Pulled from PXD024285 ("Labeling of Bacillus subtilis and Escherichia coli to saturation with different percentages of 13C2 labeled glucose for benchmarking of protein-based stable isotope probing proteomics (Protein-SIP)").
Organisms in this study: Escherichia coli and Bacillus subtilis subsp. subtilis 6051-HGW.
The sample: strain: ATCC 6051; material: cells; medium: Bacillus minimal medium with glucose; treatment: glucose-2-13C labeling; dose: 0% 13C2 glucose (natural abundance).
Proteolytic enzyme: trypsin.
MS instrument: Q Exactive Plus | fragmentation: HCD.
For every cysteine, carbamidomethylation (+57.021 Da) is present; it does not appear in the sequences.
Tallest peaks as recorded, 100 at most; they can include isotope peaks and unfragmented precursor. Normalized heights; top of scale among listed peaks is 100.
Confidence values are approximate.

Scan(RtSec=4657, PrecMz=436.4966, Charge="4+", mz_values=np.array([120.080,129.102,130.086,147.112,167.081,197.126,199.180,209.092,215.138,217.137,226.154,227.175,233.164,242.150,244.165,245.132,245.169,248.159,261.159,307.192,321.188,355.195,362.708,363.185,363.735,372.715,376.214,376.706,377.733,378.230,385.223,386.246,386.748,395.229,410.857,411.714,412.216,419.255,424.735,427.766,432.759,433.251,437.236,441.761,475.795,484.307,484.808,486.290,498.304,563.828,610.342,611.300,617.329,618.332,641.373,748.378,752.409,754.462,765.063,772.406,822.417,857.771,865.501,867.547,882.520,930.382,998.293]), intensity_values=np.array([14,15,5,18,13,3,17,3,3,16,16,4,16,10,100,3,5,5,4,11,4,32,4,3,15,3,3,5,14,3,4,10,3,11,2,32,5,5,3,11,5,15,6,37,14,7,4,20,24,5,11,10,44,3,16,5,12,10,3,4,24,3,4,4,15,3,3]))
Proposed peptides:
1. KRNEILQLMMIEPK (very strong, 99%)
Modifications: none
Elemental formula: C76H135N21O21S2
Monoisotopic mass: 1741.9583 Da
Share of listed intensity explained: 61%
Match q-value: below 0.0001
Source protein: Vegetative protein 296 (sufC, P80866)
Residues: 154-167
Taxon: Bacillus subtilis
Neutral mass: 1741.957 Da
Order taken from the database: K1-I5, I11-E12
Peaks accounted for:
147.11: y(1)
244.17: y(2)
486.29: y(4)
617.33: y(5)
748.38: y(6)
641.37: b(5)
321.19: b(5)^2
754.46: b(6)
377.73: b(6)^2
882.52: b(7)
441.76: b(7)^2
498.30: b(8)^2
563.83: b(9)^2
376.21: b(9)^3
129.10: y(1)-H2O
130.09: y(1)-NH3
226.15: y(2)-H2O
355.20: y(3)-H2O
865.50: b(7)-NH3
432.76: b(7)-H2O^2
433.25: b(7)-NH3^2
199.18: IL-CO internal
217.14: LM-CO internal
227.18: IL internal
242.15: LQ internal
245.13: LM internal
245.17: y(2) 13C
618.33: y(5) 13C